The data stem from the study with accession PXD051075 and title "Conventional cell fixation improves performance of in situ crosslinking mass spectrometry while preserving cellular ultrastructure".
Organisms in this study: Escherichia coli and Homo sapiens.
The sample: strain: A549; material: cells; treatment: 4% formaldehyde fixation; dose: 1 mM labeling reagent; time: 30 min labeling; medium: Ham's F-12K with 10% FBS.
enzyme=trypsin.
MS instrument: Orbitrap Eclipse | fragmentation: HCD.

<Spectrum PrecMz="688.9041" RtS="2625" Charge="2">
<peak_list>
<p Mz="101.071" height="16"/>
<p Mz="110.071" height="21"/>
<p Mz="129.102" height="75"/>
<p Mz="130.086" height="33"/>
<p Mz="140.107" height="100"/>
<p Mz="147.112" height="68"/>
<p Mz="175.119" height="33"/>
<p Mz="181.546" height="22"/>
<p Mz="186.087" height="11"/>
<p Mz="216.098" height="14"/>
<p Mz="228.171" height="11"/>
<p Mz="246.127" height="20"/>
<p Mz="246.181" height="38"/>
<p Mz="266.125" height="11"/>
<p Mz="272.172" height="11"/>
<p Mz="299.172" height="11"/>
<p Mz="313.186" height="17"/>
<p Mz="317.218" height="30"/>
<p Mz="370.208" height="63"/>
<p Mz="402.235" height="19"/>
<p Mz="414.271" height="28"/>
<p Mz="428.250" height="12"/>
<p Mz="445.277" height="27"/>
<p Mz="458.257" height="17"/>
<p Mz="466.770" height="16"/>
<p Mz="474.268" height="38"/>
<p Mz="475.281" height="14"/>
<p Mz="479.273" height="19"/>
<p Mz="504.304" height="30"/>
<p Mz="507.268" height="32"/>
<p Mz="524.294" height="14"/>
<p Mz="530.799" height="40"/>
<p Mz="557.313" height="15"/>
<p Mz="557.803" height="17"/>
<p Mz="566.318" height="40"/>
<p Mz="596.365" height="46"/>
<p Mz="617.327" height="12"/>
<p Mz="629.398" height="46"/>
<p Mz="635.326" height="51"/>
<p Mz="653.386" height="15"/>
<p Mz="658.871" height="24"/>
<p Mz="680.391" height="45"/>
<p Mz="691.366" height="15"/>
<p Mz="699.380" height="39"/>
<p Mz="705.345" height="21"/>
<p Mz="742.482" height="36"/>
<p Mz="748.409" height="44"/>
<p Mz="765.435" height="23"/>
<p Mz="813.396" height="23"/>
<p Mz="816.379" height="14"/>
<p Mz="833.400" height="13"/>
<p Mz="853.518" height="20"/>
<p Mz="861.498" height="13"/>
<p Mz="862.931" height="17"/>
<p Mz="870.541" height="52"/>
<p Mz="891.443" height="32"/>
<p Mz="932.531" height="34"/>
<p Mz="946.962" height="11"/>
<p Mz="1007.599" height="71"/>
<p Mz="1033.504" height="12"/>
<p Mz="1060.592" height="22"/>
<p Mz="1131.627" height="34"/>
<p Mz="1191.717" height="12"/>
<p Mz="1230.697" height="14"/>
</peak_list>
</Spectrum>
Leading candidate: ANK[+56.0262]HQIK[+56.0262]QAVK (90%)
Monoisotopic mass: 1375.7936 Da | Mass error: +0.0 ppm | Protein match: Large ribosomal subunit protein uL23 (RPL23A, P62750) | Protein's organism: Homo sapiens | Neutral mass: 1375.794 Da | Order taken from the database: none
Fragment assignments: 129.10 is y1-18 | 1007.60 is y8 | 147.11 is y1 | 370.21 is b3 | 870.54 is y7 | 635.33 is b5 | 596.37 is y9^2 | 629.40 is y5 | 680.39 is parent-17^2 | 748.41 is b6 | 566.32 is b9^2 | 530.80 is b8^2 | 246.18 is y2 | 742.48 is y6 | 1131.63 is b9 | 932.53 is b7 | 130.09 is y1-17 | 507.27 is b4 | 504.30 is y8^2 | 317.22 is y3 | 445.28 is y4 | 1060.59 is b8 | 110.07 is H immonium | 853.52 is y7-17 | 479.27 is a4 | 313.19 is int K[+56.0262]Q | 458.26 is b7-17^2 | 557.80 is b9-17^2 | 466.77 is b7^2 | 101.07 is Q immonium | 557.31 is b9-18^2 | 653.39 is y10^2 | 1230.70 is b10 | 428.25 is y4-17 | 1191.72 is y9 | 266.13 is int HQ | 186.09 is b2 | 299.17 is int NK[+56.0262] | 228.17 is y2-18